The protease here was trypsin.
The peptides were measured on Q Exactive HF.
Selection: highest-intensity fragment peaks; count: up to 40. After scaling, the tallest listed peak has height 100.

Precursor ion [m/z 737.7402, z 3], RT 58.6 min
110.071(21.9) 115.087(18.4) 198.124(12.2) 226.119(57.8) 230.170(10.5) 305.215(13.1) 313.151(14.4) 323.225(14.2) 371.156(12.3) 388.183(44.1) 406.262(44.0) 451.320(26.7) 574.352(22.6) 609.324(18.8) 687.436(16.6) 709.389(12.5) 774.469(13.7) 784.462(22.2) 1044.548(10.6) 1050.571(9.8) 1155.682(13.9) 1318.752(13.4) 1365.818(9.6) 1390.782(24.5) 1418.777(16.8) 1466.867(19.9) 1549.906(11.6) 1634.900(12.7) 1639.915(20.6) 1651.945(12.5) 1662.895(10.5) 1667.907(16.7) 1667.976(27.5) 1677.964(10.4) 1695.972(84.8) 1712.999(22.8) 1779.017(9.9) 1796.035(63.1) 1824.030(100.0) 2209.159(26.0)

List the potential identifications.
[TMTpro]-TPALSPQRPLTTQQPQSG (0.99)

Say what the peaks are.
198.12	PQ-CO internal
226.12	PQ internal
305.22	whole tag
313.15	SPQ internal
371.16	y4-NH3+
388.18	y4+
406.26	b1+
574.35	b3+
687.44	b4+
774.47	b5+
784.46	b12++
1155.68	b8+
1365.82	b10+
1466.87	b11+
1549.91	b12-H2O+
1667.98	a13+
1677.96	b13-H2O+
1695.97	b13+
1796.04	a14+
1824.03	b14+

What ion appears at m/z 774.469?
Assignment for m/z 774.469: b5+, i.e. the first 5 residues (TPALS), charge 1+.

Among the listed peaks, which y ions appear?
y4.

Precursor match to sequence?
The theoretical m/z is 737.7399, which gives an error of +0.4 ppm.

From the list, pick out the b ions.
b1, b3, b4, b5, b8, b10, b11, b12, b13 and b14.